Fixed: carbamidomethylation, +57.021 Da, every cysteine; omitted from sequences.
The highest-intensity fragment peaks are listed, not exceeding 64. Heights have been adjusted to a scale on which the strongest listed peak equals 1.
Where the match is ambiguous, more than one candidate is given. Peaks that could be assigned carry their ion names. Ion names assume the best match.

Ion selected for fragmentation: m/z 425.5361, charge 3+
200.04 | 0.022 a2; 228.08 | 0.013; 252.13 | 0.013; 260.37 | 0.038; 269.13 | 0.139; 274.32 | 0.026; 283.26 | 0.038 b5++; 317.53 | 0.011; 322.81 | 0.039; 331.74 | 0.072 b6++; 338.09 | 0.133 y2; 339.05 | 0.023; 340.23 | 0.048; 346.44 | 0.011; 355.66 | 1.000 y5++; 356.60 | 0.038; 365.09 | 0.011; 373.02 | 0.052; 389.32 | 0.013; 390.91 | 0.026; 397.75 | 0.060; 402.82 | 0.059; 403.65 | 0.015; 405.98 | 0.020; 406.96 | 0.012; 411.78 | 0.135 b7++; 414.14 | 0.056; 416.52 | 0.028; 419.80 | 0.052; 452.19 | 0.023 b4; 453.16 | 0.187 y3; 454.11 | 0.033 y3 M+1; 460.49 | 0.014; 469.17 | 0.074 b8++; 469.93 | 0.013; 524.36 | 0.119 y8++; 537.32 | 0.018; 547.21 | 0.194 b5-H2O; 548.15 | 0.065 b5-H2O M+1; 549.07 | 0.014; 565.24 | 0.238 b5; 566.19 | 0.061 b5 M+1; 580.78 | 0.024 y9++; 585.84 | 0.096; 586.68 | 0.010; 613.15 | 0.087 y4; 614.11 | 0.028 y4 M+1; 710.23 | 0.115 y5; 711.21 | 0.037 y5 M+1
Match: NIHSLPCDYR, very high
Mods: only the fixed ones; Molecular formula: C54H83N17O17S; Precursor error: -0.7 ppm; Share of listed intensity explained: 73%; Cleavages seen: 7 of 9

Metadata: Experimental condition: run type: standard; material: synthetic tryptic peptide pool. Acquired on Orbitrap Fusion ETD with CID. Fragments were measured at unit resolution, so match them within 0.5 m/z. Sample: chemically synthesised peptides.